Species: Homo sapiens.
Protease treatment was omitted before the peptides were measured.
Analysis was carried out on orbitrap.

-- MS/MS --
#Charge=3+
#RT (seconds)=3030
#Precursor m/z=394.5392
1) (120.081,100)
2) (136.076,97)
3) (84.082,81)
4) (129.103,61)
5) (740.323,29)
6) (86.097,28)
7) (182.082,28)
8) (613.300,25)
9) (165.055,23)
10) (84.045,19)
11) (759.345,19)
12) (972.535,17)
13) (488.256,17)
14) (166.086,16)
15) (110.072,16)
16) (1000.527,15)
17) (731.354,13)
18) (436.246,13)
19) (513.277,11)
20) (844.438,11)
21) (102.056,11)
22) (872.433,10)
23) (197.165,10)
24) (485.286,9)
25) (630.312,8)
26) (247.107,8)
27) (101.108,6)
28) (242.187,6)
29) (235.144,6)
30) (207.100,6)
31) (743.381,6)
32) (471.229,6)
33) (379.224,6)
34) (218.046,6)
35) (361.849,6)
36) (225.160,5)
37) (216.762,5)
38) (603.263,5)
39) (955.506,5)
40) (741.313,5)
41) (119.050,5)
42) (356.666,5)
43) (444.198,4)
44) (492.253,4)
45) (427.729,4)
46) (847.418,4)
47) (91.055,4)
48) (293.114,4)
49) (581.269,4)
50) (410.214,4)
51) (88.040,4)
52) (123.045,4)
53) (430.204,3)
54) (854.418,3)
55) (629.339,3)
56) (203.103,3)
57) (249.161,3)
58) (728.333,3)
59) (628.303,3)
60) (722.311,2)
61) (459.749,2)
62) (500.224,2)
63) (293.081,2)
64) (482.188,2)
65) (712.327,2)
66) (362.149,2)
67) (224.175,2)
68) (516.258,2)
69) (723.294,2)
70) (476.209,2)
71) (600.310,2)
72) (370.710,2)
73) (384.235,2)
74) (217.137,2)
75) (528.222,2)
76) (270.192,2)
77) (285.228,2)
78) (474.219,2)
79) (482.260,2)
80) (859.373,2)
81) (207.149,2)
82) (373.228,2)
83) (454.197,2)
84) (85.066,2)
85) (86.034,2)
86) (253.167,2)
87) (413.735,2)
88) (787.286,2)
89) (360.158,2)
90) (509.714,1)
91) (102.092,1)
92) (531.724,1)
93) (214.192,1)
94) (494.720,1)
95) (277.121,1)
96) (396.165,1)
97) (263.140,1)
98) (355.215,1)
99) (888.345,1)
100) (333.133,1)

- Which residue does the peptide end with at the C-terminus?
  Y, tyrosine.

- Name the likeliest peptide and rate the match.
  KLMDLRNEY
Conf.: 99%

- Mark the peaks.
  imm E-H2O at 84.045, imm K-NH3 at 84.082, imm L/I at 86.097, imm D at 88.040, a1 at 101.108, imm E at 102.056, imm Y at 136.076, y1 at 182.082, a2 at 214.192, b2-H2O at 224.175, b2-NH3 at 225.160, b2 at 242.187, y2-H2O at 293.114, b3-H2O at 355.215, int(LMD) at 360.158, b6-NH3(2+) at 370.710, b3 at 373.228, b6(2+) at 379.224, int(LRN) at 384.235, b7-NH3(2+) at 427.729, b7(2+) at 436.246, b4-NH3 at 471.229, b4 at 488.256, b8-NH3(2+) at 492.253, int(LRNE) at 513.277, int(MDLR) at 516.258, y4 at 581.269, a8 at 972.535, b8 at 1000.527

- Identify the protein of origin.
  E3 ubiquitin-protein ligase RNF14 (RNF14, Q9UBS8), residues 356 to 364.

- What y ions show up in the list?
  y1 and y4.

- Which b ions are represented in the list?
  b2, b3, b4, b6, b7 and b8.

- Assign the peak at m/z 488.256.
  You are looking at b4 at m/z 488.256, which corresponds to the first 4 residues (KLMD), charge 1+.